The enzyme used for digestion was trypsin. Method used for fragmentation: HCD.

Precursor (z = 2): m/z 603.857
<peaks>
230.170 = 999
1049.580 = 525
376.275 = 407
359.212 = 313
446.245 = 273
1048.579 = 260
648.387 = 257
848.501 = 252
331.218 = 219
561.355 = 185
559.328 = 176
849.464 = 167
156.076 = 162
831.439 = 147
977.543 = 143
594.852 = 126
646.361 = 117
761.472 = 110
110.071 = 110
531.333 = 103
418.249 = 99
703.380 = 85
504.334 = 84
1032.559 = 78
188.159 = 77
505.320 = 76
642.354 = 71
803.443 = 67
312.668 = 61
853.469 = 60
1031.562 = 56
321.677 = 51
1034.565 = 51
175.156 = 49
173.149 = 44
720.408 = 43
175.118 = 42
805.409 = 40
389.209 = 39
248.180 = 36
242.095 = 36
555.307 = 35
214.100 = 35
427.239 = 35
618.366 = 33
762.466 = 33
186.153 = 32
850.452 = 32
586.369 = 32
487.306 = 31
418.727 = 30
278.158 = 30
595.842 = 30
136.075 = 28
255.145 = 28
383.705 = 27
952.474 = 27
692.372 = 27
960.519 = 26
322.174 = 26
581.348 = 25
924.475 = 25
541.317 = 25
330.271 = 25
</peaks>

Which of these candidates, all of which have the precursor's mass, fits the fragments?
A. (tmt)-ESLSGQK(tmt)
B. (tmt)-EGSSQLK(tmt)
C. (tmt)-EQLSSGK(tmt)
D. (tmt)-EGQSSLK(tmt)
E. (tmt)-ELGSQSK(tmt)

The answer is A, (tmt)-ESLSGQK(tmt). Match counts for b and y ions: 12 for A, 4 for B, 4 for C, 4 for D and 4 for E.

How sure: 0.99
Peak identities:
230.170,cleaved tag
376.275,y(1)+
359.212,b(1)+
446.245,b(2)+
648.387,y(4)+
848.501,y(6)+
331.218,a(1)+
561.355,y(3)+
559.328,b(3)+
831.439,b(6)+
594.852,precursor-H2O++
646.361,b(4)+
761.472,y(5)+
531.333,a(3)+
418.249,a(2)+
703.380,b(5)+
504.334,y(2)+
803.443,a(6)+
618.366,a(4)+
487.306,y(2)-NH3+
541.317,b(3)-H2O+